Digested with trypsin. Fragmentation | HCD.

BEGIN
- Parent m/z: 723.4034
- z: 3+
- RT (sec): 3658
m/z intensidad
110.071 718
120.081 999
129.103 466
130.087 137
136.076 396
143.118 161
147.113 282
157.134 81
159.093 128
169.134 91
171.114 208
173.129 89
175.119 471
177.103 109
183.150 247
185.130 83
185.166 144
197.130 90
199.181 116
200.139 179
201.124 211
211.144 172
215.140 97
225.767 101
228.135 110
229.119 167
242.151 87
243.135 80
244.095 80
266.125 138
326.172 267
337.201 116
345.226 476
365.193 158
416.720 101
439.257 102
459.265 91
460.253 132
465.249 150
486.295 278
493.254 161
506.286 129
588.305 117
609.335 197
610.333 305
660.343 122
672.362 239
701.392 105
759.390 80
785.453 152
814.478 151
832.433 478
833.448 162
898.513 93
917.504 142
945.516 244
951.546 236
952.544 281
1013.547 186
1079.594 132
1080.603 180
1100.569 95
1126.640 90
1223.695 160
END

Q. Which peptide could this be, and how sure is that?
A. RKVDGFEIPLDLIGEPLEK
Probability correct: 99%

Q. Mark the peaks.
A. 120.081 is imm(F) | 129.103 is y1-H2O | 130.087 is y1-NH3 | 147.113 is y1 | 326.172 is internal PLD | 416.720 is b7++ | 439.257 is internal IPLD | 486.295 is y4 | 672.362 is y6 | 785.453 is y7 | 832.433 is b7 | 833.448 is b15-NH3++ | 898.513 is y8 | 945.516 is b8 | 1013.547 is y9 | 1126.640 is y10 | 1223.695 is y11